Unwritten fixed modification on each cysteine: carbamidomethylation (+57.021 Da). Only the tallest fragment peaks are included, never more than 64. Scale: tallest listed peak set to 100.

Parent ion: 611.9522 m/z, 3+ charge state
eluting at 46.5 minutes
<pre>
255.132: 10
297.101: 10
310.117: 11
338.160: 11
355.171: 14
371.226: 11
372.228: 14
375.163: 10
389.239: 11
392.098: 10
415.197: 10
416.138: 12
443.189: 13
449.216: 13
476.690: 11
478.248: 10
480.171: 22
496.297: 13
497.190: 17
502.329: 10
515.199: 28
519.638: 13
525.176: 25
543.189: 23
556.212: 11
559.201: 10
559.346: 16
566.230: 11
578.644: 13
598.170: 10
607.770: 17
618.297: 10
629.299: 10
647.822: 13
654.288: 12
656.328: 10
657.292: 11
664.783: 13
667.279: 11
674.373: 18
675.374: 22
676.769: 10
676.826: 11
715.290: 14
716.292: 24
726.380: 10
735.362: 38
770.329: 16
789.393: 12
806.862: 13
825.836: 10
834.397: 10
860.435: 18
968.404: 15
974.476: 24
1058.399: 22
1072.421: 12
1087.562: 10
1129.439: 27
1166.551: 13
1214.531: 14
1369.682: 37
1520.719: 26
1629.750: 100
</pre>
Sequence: GFCTGSHINADDGLEIK
Estimated confidence: 99%
Elemental formula: C77H120N22O28S; Matched intensity: 31%; From protein: Fetuin-B-like (LOC113039726, A0A6P6J0J8); Residues: 228-244; Order taken from the database: G1-F2, T4-G5, S6-H7, E15-K17
Peak annotations: {"371.23": "y3-H2O", "389.24": "y3", "416.14": "internal NADD", "502.33": "y4", "559.35": "y5", "647.82": "y12-NH3(2+)", "656.33": "y12(2+)", "674.37": "y6", "735.36": "y14(2+)", "789.39": "y7", "806.86": "y15-NH3(2+)", "860.44": "y8", "974.48": "y9", "1087.56": "y10", "1629.75": "y15"}

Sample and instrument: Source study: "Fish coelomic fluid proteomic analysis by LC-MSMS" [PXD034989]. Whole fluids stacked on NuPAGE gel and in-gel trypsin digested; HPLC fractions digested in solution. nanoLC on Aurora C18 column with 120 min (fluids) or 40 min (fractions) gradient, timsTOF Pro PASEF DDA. For digestion, trypsin was used. Tandem mass spectra were obtained on timsTOF Pro.